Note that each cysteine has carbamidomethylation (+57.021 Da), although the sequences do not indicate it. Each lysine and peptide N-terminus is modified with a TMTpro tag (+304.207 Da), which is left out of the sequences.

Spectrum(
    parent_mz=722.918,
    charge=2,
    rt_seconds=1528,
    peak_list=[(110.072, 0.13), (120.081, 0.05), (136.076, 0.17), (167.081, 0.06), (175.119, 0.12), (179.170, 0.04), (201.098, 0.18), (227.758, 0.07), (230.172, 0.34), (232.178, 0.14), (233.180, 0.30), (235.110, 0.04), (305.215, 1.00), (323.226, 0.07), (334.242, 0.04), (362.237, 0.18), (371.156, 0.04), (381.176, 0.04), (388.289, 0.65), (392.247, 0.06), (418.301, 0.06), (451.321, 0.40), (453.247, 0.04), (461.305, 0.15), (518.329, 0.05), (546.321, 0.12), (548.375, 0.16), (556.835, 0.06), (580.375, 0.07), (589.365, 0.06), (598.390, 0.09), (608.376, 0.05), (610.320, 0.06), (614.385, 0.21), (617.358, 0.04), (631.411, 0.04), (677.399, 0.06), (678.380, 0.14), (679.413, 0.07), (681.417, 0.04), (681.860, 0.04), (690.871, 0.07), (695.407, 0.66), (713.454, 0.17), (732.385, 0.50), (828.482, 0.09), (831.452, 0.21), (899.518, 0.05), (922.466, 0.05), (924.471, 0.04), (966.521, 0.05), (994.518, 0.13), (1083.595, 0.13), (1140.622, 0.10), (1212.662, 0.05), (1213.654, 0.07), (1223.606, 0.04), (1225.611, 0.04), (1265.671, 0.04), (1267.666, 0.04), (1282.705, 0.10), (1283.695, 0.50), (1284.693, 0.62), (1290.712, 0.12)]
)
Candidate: GPSADVYK
Conf.: 0.99
Explained intensity: 38%; Backbone bonds with an ion: 6 of 7; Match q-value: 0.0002; From protein: Protein mono-ADP-ribosyltransferase PARP14 (PARP14, Q460N5); Organism: Homo sapiens; Observed mass: 1443.821 Da; Residues the ladder does not order: P2-S3
Peak identities:
ion	m/z
imm(Y)	136.076
whole tag	305.215
a1	334.242
b1	362.237
int. PSAD	371.156
y1	451.321
a3	518.329
b3	546.321
a4	589.365
y2	614.385
b4	617.358
y3	713.454
b5	732.385
y4	828.482
b6	831.452
y5	899.518
a7	966.521
b7	994.518
y7	1083.595

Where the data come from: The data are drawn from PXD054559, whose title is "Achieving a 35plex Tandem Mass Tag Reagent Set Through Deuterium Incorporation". Organism of origin: Homo sapiens. Conditions of this sample: material: cells. enzyme=trypsin. Note that fragmentation was by HCD.